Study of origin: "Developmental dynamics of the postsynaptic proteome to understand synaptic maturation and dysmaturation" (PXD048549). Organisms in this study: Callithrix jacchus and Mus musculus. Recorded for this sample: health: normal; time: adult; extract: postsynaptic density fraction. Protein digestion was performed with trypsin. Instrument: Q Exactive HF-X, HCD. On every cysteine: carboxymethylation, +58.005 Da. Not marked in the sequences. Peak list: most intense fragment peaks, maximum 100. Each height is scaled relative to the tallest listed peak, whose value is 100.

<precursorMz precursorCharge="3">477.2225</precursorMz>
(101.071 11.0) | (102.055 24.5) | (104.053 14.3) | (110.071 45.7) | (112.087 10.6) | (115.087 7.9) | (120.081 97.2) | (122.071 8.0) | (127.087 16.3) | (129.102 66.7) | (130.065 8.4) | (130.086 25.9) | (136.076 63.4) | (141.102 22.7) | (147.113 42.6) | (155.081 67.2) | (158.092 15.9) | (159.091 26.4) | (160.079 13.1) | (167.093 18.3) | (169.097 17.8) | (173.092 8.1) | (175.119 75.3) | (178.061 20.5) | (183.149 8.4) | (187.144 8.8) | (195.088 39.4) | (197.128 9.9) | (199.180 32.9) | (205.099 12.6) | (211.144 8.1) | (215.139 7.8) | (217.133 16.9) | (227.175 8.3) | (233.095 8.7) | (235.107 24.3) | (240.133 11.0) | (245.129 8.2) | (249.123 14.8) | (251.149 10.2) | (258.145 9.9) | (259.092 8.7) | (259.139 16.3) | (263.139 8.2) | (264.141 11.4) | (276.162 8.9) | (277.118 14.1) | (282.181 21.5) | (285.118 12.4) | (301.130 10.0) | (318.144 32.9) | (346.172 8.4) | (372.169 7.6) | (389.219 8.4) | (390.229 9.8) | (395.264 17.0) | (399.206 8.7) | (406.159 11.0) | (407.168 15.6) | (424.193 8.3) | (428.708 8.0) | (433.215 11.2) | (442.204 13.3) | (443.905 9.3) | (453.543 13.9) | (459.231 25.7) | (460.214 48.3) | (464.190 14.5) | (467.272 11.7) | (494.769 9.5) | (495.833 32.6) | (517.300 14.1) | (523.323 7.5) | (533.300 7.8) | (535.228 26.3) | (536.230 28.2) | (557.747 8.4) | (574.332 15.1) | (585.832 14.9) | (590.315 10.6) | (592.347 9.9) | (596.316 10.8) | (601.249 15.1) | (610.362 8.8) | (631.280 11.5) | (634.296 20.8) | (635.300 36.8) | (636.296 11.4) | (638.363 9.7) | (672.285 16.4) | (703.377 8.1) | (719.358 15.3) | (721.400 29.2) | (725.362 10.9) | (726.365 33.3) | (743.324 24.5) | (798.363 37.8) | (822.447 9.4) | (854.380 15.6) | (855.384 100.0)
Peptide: APFEEIAAHCGAR
Reliability: 0.99
PTMs: only the fixed ones | Theoretical neutral mass: 1428.6456 Da | Bonds covered: 9 of 12 | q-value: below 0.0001 | Measured neutral mass: 1428.646 Da | Stretches of unproven order: C10-A12
Fragment matches: 175.119 y1; 464.190 y4; 601.249 y5; 301.130 y5++; 672.285 y6; 743.324 y7; 372.169 y7++; 428.708 y8++; 557.747 y10++; 631.280 y11++; 453.543 y12+++; 169.097 b2; 158.092 y1-NH3; 141.102 a2; 102.055 E immonium; 110.071 H immonium; 112.087 R-NH3 immonium; 120.081 F immonium